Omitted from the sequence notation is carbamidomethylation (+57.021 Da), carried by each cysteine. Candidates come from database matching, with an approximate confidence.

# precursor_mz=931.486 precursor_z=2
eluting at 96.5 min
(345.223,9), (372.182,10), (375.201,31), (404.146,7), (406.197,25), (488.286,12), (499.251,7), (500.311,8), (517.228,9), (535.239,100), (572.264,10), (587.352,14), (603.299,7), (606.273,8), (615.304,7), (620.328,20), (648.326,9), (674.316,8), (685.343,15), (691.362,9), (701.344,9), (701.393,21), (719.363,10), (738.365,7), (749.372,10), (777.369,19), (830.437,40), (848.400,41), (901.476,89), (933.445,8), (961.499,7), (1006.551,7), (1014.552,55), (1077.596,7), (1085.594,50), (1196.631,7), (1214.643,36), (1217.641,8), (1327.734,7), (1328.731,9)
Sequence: YLEEIEALAENVLAER
Estimated probability: 99%
Modifications: none; Explained intensity: 79%; Cleavages seen: 11 of 15; Observed mass: 1860.957 Da; Order taken from the database: Y1-E3, A14-R16
Matched peaks:
(345.223,9) "n/a", (372.182,10) "n/a", (375.201,31) "y3", (404.146,7) "n/a", (406.197,25) "b3", (488.286,12) "y4", (499.251,7) "n/a", (500.311,8) "n/a", (517.228,9) "b4-18", (535.239,100) "b4", (572.264,10) "n/a", (587.352,14) "y5", (603.299,7) "n/a", (606.273,8) "n/a", (615.304,7) "n/a", (620.328,20) "a5", (648.326,9) "b5", (674.316,8) "n/a", (685.343,15) "n/a", (691.362,9) "n/a", (701.344,9) "n/a", (701.393,21) "y6", (719.363,10) "n/a", (738.365,7) "n/a", (749.372,10) "a6", (777.369,19) "b6", (830.437,40) "y7", (848.400,41) "b7", (901.476,89) "y8", (933.445,8) "n/a", (961.499,7) "b8", (1006.551,7) "n/a", (1014.552,55) "y9", (1077.596,7) "n/a", (1085.594,50) "y10", (1196.631,7) "y11-18", (1214.643,36) "y11", (1217.641,8) "n/a", (1327.734,7) "y12", (1328.731,9) "y12 M+1"

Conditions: Biological source: Adineta vaga. Sample conditions: material: whole animal soluble protein extract. The digesting enzyme was trypsin. Instrument | timsTOF Pro.